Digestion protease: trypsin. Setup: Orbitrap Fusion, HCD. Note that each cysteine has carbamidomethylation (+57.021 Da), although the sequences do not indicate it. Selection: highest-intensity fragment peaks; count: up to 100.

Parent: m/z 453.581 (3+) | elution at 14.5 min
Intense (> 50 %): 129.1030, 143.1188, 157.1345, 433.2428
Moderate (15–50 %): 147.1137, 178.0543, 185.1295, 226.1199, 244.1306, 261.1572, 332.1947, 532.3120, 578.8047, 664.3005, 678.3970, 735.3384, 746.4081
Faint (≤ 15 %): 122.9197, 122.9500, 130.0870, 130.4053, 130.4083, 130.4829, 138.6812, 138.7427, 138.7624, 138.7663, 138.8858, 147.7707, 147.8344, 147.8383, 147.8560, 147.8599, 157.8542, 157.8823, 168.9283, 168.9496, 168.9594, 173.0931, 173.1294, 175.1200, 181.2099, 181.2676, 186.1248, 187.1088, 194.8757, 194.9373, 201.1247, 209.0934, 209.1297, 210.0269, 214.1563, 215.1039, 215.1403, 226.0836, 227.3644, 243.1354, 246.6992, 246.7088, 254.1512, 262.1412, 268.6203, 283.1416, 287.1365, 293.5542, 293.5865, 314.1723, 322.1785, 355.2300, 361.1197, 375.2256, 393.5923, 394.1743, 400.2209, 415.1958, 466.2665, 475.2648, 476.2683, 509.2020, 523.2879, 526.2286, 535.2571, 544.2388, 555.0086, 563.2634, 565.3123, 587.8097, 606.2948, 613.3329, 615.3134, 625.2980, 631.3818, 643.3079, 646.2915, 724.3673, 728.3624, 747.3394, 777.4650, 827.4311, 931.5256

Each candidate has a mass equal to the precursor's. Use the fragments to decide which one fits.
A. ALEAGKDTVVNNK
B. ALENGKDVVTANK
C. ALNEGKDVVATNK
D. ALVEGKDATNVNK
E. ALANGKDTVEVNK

Option B. Looking at matched b and y ions, we get 6 for A, 16 for B, 13 for C, 4 for D and 4 for E.

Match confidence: firm, 99%
Annotation:
y1-H2O: 129.1030
y1-NH3: 130.0870
y1: 147.1137
a2: 157.1345
int(TA): 173.0931
int(VT-CO): 173.1294
b2: 185.1295
int(GK): 186.1248
int(DV-CO): 187.1088
int(VT): 201.1247
int(DV): 215.1039
int(LE-CO): 215.1403
int(LE): 243.1354
y2-NH3: 244.1306
y2: 261.1572
int(TAN): 287.1365
b3: 314.1723
y3: 332.1947
int(GKDV): 400.2209
int(NGKD): 415.1958
y4: 433.2428
y9++: 466.2665
y10++: 523.2879
y5: 532.3120
y11-H2O++: 578.8047
y11++: 587.8097
b6: 613.3329
y6: 631.3818
b7: 728.3624
y7: 746.4081
b8: 827.4311
y9: 931.5256